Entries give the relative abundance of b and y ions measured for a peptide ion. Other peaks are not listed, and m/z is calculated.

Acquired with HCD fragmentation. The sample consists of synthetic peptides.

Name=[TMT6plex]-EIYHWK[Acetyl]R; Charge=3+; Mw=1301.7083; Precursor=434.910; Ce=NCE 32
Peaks
175.119 [31%] y1+,
334.685 [30%] y4++,
345.224 [42%] y2+,
359.213 [58%] b1+,
416.217 [4%] y5++,
472.297 [86%] b2+,
531.304 [100%] y3+,
635.360 [67%] b3+,
668.363 [28%] y4+,
772.419 [7%] b4+
//

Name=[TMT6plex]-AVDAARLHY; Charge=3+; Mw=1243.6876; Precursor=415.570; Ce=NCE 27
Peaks
182.081 [23%] y1+,
301.207 [5%] b1+,
319.140 [5%] y2+,
330.185 [1%] y5++,
365.703 [25%] y6++,
400.276 [7%] b2+,
407.243 [43%] b6++,
423.217 [1%] y7++,
432.224 [2%] y3+,
463.785 [36%] b7++,
515.303 [46%] b3+,
532.314 [100%] b8++,
586.340 [6%] b4+,
588.325 [3%] y4+,
657.377 [2%] b5+,
659.362 [6%] y5+,
730.399 [3%] y6+,
845.426 [4%] y7+,
926.562 [1%] b7+
//

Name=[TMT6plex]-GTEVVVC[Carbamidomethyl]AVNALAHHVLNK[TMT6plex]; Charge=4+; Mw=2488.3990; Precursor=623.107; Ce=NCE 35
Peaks
376.276 [9%] y1+,
388.239 [2%] b2+,
420.269 [9%] y5++,
449.268 [1%] y10+++,
488.798 [16%] y6++,
490.319 [16%] y2+,
517.282 [31%] b3+,
524.317 [10%] y7++,
559.314 [5%] y13+++,
580.859 [12%] y8++,
592.336 [2%] y14+++,
603.403 [32%] y3+,
616.350 [100%] b4+,
673.399 [39%] y10++,
702.471 [23%] y4+,
715.419 [96%] b5+,
722.933 [32%] y11++,
758.451 [33%] y12++,
814.487 [34%] b6+,
838.467 [46%] y13++,
839.530 [30%] y5+,
888.001 [15%] y14++,
894.475 [1%] b15++,
937.535 [2%] y15++,
974.518 [6%] b7+,
976.589 [14%] y6+,
1045.555 [10%] b8+,
1047.626 [9%] y7+,
1160.710 [3%] y8+,
1231.747 [1%] y9+,
1345.790 [2%] y10+
//